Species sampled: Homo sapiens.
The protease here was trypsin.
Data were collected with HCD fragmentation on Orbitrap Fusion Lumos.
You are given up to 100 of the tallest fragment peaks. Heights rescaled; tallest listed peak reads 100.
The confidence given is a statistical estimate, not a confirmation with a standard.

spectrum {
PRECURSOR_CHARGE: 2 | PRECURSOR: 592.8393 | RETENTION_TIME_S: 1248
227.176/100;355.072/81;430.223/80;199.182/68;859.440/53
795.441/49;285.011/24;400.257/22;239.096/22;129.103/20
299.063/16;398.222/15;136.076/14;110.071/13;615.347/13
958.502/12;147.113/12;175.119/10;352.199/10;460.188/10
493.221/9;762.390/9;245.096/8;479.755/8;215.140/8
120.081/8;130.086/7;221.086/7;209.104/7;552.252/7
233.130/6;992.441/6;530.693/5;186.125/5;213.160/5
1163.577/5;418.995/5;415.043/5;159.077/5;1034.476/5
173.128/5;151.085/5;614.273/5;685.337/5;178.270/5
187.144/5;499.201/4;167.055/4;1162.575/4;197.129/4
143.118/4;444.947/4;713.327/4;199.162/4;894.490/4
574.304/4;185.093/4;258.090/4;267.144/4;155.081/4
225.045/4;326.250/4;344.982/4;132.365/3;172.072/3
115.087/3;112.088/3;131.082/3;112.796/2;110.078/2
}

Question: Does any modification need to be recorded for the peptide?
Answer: Yes. Modification(s): oxidation on M5.

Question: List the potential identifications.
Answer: ILVPM(+15.99)NTPGVK
Reliability: 0.99

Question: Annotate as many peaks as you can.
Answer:
- y1, 147.113
- y4, 400.257
- y6, 615.347
- y7, 762.390
- y8, 859.440
- y8++, 430.223
- y9, 958.502
- y9++, 479.755
- b2, 227.176
- b3, 326.250
- y1-H2O, 129.103
- y1-NH3, 130.086
- y8-CH4SO, 795.441
- y8-CH4SO++, 398.222
- a2, 199.182
- int(PG), 155.081
- int(VP), 197.129
- int(LV), 213.160
- int(PM(+15.99)), 245.096
- int(PM(+15.99)NT), 460.188